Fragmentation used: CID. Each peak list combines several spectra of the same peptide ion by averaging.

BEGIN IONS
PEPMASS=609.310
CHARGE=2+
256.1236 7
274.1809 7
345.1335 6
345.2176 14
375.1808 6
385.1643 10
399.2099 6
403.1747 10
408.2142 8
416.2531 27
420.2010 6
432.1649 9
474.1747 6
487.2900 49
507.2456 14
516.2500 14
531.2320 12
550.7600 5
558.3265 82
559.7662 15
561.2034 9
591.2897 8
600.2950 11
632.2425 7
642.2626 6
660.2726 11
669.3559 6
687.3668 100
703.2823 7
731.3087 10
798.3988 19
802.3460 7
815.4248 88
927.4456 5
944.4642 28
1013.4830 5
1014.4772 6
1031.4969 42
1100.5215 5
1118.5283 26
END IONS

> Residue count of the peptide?
It has 12 residues.

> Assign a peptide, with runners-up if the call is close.
VSSEQEAAAAVR
Confidence: almost certain, 99%

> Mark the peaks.
- b3-H2O+, 256.1236
- y2+, 274.1809
- internal-SEQ, 345.1335
- y3+, 345.2176
- a4+, 375.1808
- b4-H2O+, 385.1643
- y8-H2O++, 399.2099
- b4+, 403.1747
- y8++, 408.2142
- y4+, 416.2531
- internal-SSEQ, 432.1649
- internal-SEQE, 474.1747
- y5+, 487.2900
- y10-H2O++, 507.2456
- y10++, 516.2500
- b5+, 531.2320
- y11-H2O++, 550.7600
- y6+, 558.3265
- y11++, 559.7662
- p-H2O++, 600.2950
- b6-H2O+, 642.2626
- b6+, 660.2726
- y7-H2O+, 669.3559
- y7+, 687.3668
- b7+, 731.3087
- y8-NH3+, 798.3988
- b8+, 802.3460
- y8+, 815.4248
- y9-NH3+, 927.4456
- y9+, 944.4642
- y10-H2O+, 1013.4830
- y10-NH3+, 1014.4772
- y10+, 1031.4969
- y11-H2O+, 1100.5215
- y11+, 1118.5283

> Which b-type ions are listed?
b4, b5, b6, b7 and b8.

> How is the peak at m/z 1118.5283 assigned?
The peak at m/z 1118.5283 is y11+: the last 11 residues (SSEQEAAAAVR), charge 1+.

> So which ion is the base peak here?
Ion y7+ is the peak at m/z 687.3668: the last 7 residues (EAAAAVR), charge 1+.